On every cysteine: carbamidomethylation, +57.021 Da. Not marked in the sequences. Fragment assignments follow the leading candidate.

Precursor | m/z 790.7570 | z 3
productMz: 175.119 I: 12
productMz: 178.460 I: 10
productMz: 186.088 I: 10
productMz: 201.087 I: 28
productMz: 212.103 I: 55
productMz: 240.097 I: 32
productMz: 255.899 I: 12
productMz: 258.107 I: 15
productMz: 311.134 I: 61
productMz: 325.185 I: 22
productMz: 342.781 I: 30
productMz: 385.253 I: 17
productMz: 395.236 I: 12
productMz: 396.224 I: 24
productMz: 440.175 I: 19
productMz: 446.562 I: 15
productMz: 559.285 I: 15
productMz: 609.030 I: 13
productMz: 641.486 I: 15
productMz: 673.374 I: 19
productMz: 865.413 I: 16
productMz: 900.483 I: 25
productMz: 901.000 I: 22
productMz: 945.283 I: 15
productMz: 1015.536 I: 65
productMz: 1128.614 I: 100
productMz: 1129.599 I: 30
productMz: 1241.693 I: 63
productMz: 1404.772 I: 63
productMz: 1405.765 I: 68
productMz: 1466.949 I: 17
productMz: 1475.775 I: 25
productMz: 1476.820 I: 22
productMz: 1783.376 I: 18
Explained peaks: 175.119 [y1]; 385.253 [y3]; 673.374 [y5]; 1015.536 [y8]; 1128.614 [y9]; 1241.693 [y10]; 1404.772 [y11]; 1475.775 [y12]; 900.483 [y15^2]; 258.107 [b2]; 240.097 [b2-H2O]; 311.134 [b3-H2O]; 440.175 [b4-H2O]; 201.087 [AE internal]; 212.103 [PN internal]; 325.185 [IPN internal]; 396.224 [PNLA internal]; 559.285 [PNLAY internal]; 1405.765 [y11 iso1]
Top hit: EQAEIPNLAYILNIDCKPLR
How sure: 99%
Runners-up: none close
Modified residues: only the fixed ones | Formula: C105H172N28O32S | Precursor mass error: +3.3 ppm | Bond coverage: 10 of 19 | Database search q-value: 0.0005 | Neutral mass: 2369.249 Da | Order taken from the database: E1-Q2, A3-I5, P6-L8, N13-D15, C16-K17, P18-L19

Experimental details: In terms of species, the sample is from Mytilus edulis. Sample details: material: digestive gland mitochondria; extract: phosphoprotein enrichment; treatment: normoxic control. Enzyme used for proteolysis: trypsin. The instrument in this experiment was Q Exactive.